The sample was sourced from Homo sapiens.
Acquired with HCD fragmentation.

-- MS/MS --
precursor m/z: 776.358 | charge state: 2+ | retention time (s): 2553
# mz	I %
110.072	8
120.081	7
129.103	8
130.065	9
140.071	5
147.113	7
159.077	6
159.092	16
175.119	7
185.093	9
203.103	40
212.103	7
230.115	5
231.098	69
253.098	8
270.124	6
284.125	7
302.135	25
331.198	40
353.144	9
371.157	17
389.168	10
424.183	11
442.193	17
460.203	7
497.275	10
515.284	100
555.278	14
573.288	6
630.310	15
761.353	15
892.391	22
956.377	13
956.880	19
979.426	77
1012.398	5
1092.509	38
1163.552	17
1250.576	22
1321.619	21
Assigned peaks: y1-H2O 129.103; y1 147.113; internal-AS 159.077; internal-PS 185.093; a2 203.103; internal-ASA-H2O 212.103; internal-ASA 230.115; b2 231.098; b3-H2O 284.125; b3 302.135; y3 331.198; b4-H2O 371.157; b4 389.168; b5-H2O 442.193; b5 460.203; y5-H2O 497.275; y5 515.284; b6-H2O 555.278; b6 573.288; y6 630.310; y7 761.353; y8 892.391; y9 979.426; y10 1092.509; y11 1163.552; y12 1250.576; y13 1321.619
Best match: TEASALSMMDPSPSK 99%
Chemical formula: C63H106N16O25S2
Protein match: von Willebrand factor C and EGF domain-containing protein (VWCE, Q96DN2)
Organism: Homo sapiens
Measured neutral mass: 1550.701 Da
Residues whose order the peaks leave open: T1-E2, P11-S12, P13-S14